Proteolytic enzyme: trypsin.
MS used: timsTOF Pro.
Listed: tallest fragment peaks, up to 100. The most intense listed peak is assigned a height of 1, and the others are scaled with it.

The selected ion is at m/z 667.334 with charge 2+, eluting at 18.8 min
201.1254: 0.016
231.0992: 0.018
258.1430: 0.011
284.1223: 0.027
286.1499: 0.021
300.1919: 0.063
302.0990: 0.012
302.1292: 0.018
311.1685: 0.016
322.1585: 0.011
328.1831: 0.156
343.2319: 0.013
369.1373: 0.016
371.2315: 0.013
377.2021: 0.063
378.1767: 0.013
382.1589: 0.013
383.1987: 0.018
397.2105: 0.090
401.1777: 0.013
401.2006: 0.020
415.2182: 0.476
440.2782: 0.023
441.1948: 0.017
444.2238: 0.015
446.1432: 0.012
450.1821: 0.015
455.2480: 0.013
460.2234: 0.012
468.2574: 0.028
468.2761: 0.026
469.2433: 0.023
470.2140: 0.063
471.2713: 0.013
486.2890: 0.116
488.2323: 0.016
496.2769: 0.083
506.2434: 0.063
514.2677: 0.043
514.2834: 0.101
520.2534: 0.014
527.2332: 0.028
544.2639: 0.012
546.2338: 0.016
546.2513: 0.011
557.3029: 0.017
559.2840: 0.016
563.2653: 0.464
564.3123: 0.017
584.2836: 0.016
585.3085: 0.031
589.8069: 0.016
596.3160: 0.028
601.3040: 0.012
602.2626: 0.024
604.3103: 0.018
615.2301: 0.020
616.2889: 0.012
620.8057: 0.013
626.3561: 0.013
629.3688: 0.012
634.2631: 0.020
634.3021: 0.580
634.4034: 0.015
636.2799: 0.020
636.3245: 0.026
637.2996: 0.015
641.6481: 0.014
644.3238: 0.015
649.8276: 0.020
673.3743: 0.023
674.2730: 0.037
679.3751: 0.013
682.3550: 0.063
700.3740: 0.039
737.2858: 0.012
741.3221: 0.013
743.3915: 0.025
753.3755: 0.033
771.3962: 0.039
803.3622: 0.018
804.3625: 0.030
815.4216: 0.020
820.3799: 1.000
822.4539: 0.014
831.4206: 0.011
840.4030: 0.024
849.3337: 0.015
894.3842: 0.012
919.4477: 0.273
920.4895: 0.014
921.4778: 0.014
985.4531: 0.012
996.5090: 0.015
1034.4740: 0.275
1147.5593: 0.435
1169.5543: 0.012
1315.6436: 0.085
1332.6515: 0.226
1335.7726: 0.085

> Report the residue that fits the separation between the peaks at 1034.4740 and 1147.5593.
Difference 113.0853, in line with leucine or isoleucine (L/I) (residue mass 113.0841).

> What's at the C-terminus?
Residue: lysine (K).

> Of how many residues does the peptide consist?
12 residues long.

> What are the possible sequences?
SVLDVWAGETEK
How sure: firm, 99%

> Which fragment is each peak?
- 258.1430: y2-H2O
- 300.1919: b3
- 328.1831: internal VLD
- 377.2021: y3
- 397.2105: b4-H2O
- 401.1777: internal DVW
- 415.2182: b4
- 460.2234: y8 2+
- 486.2890: a5
- 488.2323: y4-H2O
- 496.2769: b5-H2O
- 506.2434: y4
- 514.2677: internal LDVW
- 514.2834: b5
- 546.2338: y5-NH3
- 563.2653: y5
- 616.2889: y6-H2O
- 634.3021: y6
- 682.3550: b6-H2O
- 771.3962: b7
- 820.3799: y7
- 919.4477: y8
- 1034.4740: y9
- 1147.5593: y10

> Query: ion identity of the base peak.
The ion at m/z 820.3799 is y7, corresponding to the last 7 residues (WAGETEK), charge 1+.

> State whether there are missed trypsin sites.
Zero missed sites.

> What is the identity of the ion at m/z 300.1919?
What appears at m/z 300.1919 is b3, namely the first 3 residues (SVL), charge 1+.

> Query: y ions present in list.
y3, y4, y5, y6, y7, y8, y9 and y10.